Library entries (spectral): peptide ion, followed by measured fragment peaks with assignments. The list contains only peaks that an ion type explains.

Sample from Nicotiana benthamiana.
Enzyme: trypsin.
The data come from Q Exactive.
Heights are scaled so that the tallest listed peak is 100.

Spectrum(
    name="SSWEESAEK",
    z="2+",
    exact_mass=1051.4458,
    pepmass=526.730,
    data=[(84.045, 10, "imm. E-H2O"), (84.081, 29, "imm. K-NH3"), (102.055, 23, "imm. E"), (129.102, 43, "y1-H2O"), (130.086, 18, "y1-NH3"), (147.076, 60, "a2"), (147.113, 29, "y1"), (159.091, 100, "imm. W"), (175.071, 31, "b2"), (246.123, 15, "int SW-CO"), (258.145, 9, "y2-H2O"), (274.118, 10, "int SW"), (347.191, 11, "y3"), (431.185, 51, "y7-NH3++"), (434.225, 23, "y4"), (545.257, 10, "y5-H2O"), (563.265, 44, "y5"), (674.297, 17, "y6-H2O"), (692.308, 80, "y6"), (878.391, 48, "y7")]
)
Probability correct: 0.99

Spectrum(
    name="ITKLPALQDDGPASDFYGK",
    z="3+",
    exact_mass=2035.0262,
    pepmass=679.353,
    data=[(147.112, 71, "y1"), (169.097, 56, "int PA"), (187.143, 32, "a2"), (204.134, 62, "y2"), (367.197, 39, "y3"), (442.710, 55, "y8++"), (456.317, 39, "b4"), (514.266, 40, "y4"), (624.405, 49, "b6"), (629.292, 29, "y5"), (673.349, 46, "parent-H2O+++"), (673.682, 100, "parent-H2O+++ isotope"), (716.324, 66, "y6"), (742.340, 29, "y14++"), (787.362, 44, "y7"), (826.417, 42, "b16-H2O++"), (884.413, 59, "y8"), (941.433, 69, "y9"), (1056.464, 34, "y10"), (1171.485, 50, "y11")]
)
Probability correct: 0.90